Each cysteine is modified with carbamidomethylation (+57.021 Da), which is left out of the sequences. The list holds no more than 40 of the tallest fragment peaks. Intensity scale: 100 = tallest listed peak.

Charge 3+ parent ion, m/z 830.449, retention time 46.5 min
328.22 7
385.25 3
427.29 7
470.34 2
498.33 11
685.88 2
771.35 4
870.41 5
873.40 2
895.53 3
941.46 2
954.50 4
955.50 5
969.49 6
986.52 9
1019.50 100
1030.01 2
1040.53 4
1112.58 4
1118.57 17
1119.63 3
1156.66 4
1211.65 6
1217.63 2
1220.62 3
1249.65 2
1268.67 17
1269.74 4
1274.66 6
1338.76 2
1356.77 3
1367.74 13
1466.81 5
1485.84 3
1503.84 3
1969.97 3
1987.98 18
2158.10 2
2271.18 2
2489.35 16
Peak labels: y9 986.52 | y11 1220.62 | b11 1156.66 | b12 1269.74 | b13 1356.77 | b14 1503.84 | y9-NH3 969.49 | b13-H2O 1338.76 | b14-H2O 1485.84 | p 2489.35
Peptide call: KLAASEKSEVIISFPNSEGILEK (prob. 60%)
Precursor neutral mass: 2488.325 Da
Another precursor seems to contribute: TLIVAPQTAGCVGVVPM(ox)QCLQVK, 3+, precursor 829.09. Ions: b3 328.22 | b4 427.29 | b5 498.33 | b9 895.53 | y8 1019.50 | b11 1112.58 | y9 1118.57 | b12 1211.65 | y10 1217.63 | b13 1268.67 | y11 1274.66 | b14 1367.74 | b15 1466.81 | y18 1987.98 | y20 2158.10 | y21 2271.18

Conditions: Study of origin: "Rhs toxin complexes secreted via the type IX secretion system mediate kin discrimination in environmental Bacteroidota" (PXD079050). The biological source of the sample is Chryseobacterium nematophagum. Sample conditions: material: culture supernatant (secreted proteins); genotype: wild type; time: overnight culture; extract: TCA precipitation. Enzyme used for proteolysis: trypsin. Instrument = timsTOF HT.